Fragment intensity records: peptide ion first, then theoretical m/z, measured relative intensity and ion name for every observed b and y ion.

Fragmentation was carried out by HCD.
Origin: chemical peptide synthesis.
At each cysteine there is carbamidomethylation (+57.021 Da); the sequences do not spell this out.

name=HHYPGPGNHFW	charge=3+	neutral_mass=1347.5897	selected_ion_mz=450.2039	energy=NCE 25
MZ|RelativeIntensity|assignment
205.097|0.21|y1
219.598|0.05|b3(2+)
268.124|0.09|b4(2+)
275.125|0.48|b2
296.635|0.51|b5(2+)
345.161|0.02|b6(2+)
352.166|0.13|y2
373.672|0.02|b7(2+)
379.174|0.80|y6(2+)
407.685|0.02|y7(2+)
430.694|0.04|b8(2+)
438.188|1.00|b3
456.212|0.34|y8(2+)
489.224|0.05|y3
499.223|0.31|b9(2+)
537.743|0.03|y9(2+)
572.757|0.11|b10(2+)
592.263|0.55|b5
603.267|0.06|y4
660.289|0.25|y5
757.342|0.53|y6
814.363|0.28|y7
860.380|0.07|b8
911.416|0.04|y8
997.439|0.01|b9

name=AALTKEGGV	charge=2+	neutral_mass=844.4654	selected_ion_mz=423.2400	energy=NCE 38
MZ|RelativeIntensity|assignment
118.086|0.21|y1
143.081|0.66|b2
175.108|0.24|y2
232.129|0.05|y3
256.166|0.05|b3
357.213|0.02|b4
361.172|0.16|y4
489.267|0.77|y5
590.314|1.00|y6
703.398|0.15|y7
774.436|0.02|y8

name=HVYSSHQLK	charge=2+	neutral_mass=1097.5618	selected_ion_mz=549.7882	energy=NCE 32
MZ|RelativeIntensity|assignment
147.113|0.13|y1
237.135|0.66|b2
260.197|0.09|y2
356.164|0.04|b6(2+)
388.255|0.08|y3
400.198|0.04|b3
420.193|0.43|b7(2+)
476.735|0.09|b8(2+)
525.314|0.03|y4
699.378|0.12|y6
711.321|0.14|b6
839.379|0.07|b7
862.442|1.00|y7
961.510|0.31|y8

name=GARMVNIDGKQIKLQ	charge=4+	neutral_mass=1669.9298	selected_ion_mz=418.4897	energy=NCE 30
MZ|RelativeIntensity|assignment
129.066|0.06|b2
143.087|0.12|b3(2+)
147.076|0.60|y1
208.607|0.04|b4(2+)
258.142|0.04|b5(2+)
260.160|0.37|y2
285.167|0.88|b3
315.163|0.04|b6(2+)
379.250|0.12|y6(2+)
388.255|0.35|y3
407.761|0.53|y7(2+)
416.207|0.54|b4
419.250|0.08|y11(3+)
465.274|1.00|y8(2+)
501.340|0.29|y4
514.964|0.04|y13(3+)
515.276|0.47|b5
521.816|0.33|y9(2+)
578.838|0.18|y10(2+)
629.319|0.62|b6
629.398|0.17|y5
642.348|0.01|b12(2+)
757.493|0.03|y6
814.515|0.06|y7
929.541|0.10|y8

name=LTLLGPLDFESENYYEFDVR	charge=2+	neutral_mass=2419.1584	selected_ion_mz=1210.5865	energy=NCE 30
MZ|RelativeIntensity|assignment
175.119|0.17|y1
215.139|0.29|b2
274.187|1.00|y2
328.223|0.24|b3
389.214|0.16|y3
441.307|0.05|b4
498.329|0.06|b5
536.283|0.24|y4
595.381|0.03|b6
665.325|0.24|y5
823.492|0.02|b8
828.389|0.30|y6
961.926|0.14|y15(2+)
990.437|0.10|y16(2+)
991.452|0.23|y7
1046.979|0.03|y17(2+)
1105.495|0.24|y8
1234.537|0.14|y9
1321.570|0.47|y10
1450.612|0.26|y11
1597.681|0.24|y12
1712.708|0.14|y13
1825.792|0.01|y14
1922.844|0.08|y15
1979.866|0.09|y16

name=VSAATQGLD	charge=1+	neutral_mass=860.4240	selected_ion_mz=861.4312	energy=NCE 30
MZ|RelativeIntensity|assignment
134.045|0.10|y1
187.108|0.16|b2
247.129|0.28|y2
258.145|0.47|b3
329.182|0.79|b4
430.230|0.34|b5
432.209|1.00|y4
533.257|0.83|y5
558.288|0.46|b6
604.294|0.19|y6
615.310|0.66|b7
675.331|0.14|y7
728.394|0.30|b8

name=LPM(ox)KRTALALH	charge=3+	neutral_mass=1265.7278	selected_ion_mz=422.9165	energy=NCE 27
MZ|RelativeIntensity|assignment
156.077|0.53|y1
211.144|0.03|b2
269.161|0.04|y2
340.198|0.03|y3
407.734|0.03|b7(2+)
453.282|0.01|y4
455.285|0.05|y8(2+)
464.276|0.01|b8(2+)
499.794|0.21|b9(2+)
528.803|0.21|y9(2+)
556.336|0.11|b10(2+)
577.329|1.00|y10(2+)
998.582|0.16|b9

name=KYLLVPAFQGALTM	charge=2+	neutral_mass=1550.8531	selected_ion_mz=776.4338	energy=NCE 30
MZ|RelativeIntensity|assignment
150.058|0.12|y1
251.106|0.64|y2
292.166|0.04|b2
364.190|0.05|y3
405.250|0.10|b3
466.784|0.01|b8(2+)
492.249|0.01|y5
518.334|0.20|b4
530.813|0.05|b9(2+)
559.324|0.28|b10(2+)
594.842|0.12|b11(2+)
617.402|1.00|b5
620.307|0.05|y6
651.384|0.02|b12(2+)
701.908|0.07|b13(2+)
714.455|0.02|b6
785.492|0.06|b7
932.560|0.07|b8
935.466|0.37|y9
1034.534|0.04|y10
1060.619|0.06|b9
1117.641|0.04|b10
1188.678|0.22|b11
1301.762|0.11|b12